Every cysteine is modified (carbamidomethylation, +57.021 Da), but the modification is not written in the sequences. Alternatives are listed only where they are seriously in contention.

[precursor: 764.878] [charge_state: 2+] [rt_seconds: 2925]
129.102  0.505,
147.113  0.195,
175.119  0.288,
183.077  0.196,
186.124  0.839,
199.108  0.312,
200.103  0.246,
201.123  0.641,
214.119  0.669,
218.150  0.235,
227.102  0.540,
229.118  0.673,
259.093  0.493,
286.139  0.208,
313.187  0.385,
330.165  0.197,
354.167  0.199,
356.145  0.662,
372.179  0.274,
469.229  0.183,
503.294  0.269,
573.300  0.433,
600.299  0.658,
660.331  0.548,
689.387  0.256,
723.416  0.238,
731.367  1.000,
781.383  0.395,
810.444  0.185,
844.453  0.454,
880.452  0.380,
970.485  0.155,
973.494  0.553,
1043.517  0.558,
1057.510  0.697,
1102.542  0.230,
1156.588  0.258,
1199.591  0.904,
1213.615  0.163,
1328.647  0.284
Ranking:
1) DLTPEEIASPETAR 0.70
2) DLTPEELASPETAR 0.30
Mass alone cannot separate the I and L versions.
Peaks accounted for under the best match: 175.119 = y1; 201.123 = a2; 229.118 = b2; 330.165 = b3; 354.167 = int(EEI-H2O); 356.145 = int(PEE); 372.179 = int(EEI); 469.229 = int(PEEI); 573.300 = y5; 600.299 = y11^2; 660.331 = y6; 731.367 = y7; 844.453 = y8; 973.494 = y9; 1102.542 = y10; 1199.591 = y11

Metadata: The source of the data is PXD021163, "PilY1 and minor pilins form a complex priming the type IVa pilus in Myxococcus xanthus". Species of origin: Myxococcus xanthus DK 1622. Recorded for this sample: strain: DK1622 derivative. Proteolysis: trypsin. Tandem mass spectra were obtained on Q Exactive.